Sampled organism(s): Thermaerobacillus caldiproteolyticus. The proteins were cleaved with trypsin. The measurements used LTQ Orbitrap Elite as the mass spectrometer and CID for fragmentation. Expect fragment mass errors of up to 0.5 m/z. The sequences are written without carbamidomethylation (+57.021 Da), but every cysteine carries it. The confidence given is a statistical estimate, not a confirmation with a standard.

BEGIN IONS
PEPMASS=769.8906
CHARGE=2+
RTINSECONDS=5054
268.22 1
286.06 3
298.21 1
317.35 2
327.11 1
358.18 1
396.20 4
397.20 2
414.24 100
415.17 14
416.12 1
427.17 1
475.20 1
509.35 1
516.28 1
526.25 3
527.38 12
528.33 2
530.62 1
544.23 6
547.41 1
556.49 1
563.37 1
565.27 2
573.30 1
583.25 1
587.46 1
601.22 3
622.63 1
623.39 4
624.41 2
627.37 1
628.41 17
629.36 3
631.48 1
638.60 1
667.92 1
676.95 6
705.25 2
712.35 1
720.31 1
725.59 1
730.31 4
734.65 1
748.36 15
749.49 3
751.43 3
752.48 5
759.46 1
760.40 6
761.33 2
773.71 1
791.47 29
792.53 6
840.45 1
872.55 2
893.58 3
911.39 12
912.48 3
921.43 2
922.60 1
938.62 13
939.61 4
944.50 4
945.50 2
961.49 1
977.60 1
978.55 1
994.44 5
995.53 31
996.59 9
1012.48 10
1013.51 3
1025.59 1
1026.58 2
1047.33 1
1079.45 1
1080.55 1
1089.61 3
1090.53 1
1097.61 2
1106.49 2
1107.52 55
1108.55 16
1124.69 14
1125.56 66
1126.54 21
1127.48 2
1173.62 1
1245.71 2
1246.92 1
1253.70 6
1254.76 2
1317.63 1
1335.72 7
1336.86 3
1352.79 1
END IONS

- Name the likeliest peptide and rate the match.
  GEVEEGFYTIPIGK (99%)

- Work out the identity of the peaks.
  414.24: y4
1125.56: b10
1107.52: b10-H2O
995.53: y9
791.47: y7
1126.54: b10 13C
628.41: y6
1108.55: b10-H2O 13C
748.36: b7
415.17: b4
1124.69: y10
938.62: y8
527.38: y5
911.39: b8
1012.48: b9
996.59: y9 13C
792.53: y7 13C
1253.70: y11
544.23: b5
676.95: y12²⁺
994.44: b9-H2O
730.31: b7-H2O
939.61: y8 13C
749.49: b7 13C
629.36: y6 13C
286.06: b3
1013.51: b9 13C
912.48: b8 13C
526.25: b5-H2O
601.22: b6
1097.61: a10
1254.76: y11 13C
528.33: y5 13C
416.12: b4 13C

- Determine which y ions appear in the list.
  y4, y5, y6, y7, y8, y9, y10, y11 and y12.

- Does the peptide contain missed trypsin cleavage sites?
  There are none.

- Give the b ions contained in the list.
  b3, b4, b5, b6, b7, b8, b9 and b10.

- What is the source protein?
  Pyruvate dehydrogenase E1 component beta subunit (HNR31_002865, A0A7W0BZX4), residues 194 to 207.